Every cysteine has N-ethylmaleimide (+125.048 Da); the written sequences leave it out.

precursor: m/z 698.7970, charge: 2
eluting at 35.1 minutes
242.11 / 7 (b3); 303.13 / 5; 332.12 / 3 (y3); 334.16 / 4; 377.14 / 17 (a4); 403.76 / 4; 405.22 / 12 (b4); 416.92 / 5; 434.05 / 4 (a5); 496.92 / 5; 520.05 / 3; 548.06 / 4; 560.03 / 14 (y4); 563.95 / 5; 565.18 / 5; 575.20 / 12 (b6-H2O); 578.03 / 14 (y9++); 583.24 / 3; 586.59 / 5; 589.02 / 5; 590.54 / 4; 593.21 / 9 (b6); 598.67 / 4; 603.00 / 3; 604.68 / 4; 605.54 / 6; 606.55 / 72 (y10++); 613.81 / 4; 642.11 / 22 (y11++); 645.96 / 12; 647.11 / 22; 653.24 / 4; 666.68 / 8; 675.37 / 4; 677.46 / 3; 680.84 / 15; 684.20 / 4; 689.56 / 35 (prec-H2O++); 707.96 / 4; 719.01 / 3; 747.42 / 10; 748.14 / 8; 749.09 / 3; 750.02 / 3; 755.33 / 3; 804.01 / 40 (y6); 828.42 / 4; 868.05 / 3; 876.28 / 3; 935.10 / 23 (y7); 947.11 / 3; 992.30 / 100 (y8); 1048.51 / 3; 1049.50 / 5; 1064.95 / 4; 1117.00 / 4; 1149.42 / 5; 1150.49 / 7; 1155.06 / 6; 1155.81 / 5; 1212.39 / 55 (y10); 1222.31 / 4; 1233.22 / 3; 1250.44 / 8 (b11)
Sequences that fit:
1. LAGYGMDECNAK	high, 99%
Molecular formula: C58H89N15O21S2 | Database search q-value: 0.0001 | Observed mass: 1395.579 Da | Order not shown by the fragments: D7-E8, N10-A11

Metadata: Proteolytic enzyme: trypsin. Note that the data were acquired on Orbitrap Fusion Lumos with CID fragmentation. Expect fragment mass errors of up to 0.5 m/z.